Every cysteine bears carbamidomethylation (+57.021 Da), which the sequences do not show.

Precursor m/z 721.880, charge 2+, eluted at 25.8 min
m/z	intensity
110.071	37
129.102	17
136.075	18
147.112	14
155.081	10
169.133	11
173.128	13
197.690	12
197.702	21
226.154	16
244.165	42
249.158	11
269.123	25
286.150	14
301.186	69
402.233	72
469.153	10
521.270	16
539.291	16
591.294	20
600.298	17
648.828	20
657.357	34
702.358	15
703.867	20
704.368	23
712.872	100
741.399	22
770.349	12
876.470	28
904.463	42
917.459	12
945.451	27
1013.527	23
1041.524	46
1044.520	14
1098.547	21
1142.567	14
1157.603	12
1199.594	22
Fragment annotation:
- y1 +K, 147.112
- y2 +P, 244.165
- y3 +G, 301.186
- y4 +T, 402.233
- y5 +H, 539.291
- y6 +Y, 702.358
- y8 +GW, 945.451
- y9 +V, 1044.520
- y10 +I, 1157.603
- y11++ +R, 657.357
- b2 +ER, 286.150
- b6, 741.399
- b7 +Y, 904.463
- b8 +H, 1041.524
- b8++, 521.270
- b9 +T, 1142.567
- b10 +G, 1199.594
- b10++, 600.298
- b11++ +P, 648.828
- y1-H2O, 129.102
- y2-H2O, 226.154
- b2-NH3, 269.123
- b10-H2O++, 591.294
- a7, 876.470
- a8, 1013.527
- p-H2O++, 712.872
- GP internal, 155.081
- Imm-H, 110.071
- Imm-Y, 136.075
Top hit: ERIVGWYHTGPK
Confidence: almost certain
Lower-ranked matches: none in contention
Share of listed intensity explained: 83%
Cleavages seen: 10 of 11
Protein match: 26S proteasome non-ATPase regulatory subunit 7 (PSMD7, P51665)
Observed mass: 1441.745 Da
Residues the ladder does not order: G5-W6

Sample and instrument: Organism: Homo sapiens. Experimental condition: strain: HEK293; material: cells; extract: total proteome; method: SILAC labelling; fraction: 14. Proteins were subjected to digestion with trypsin. Precursor fragmentation: HCD.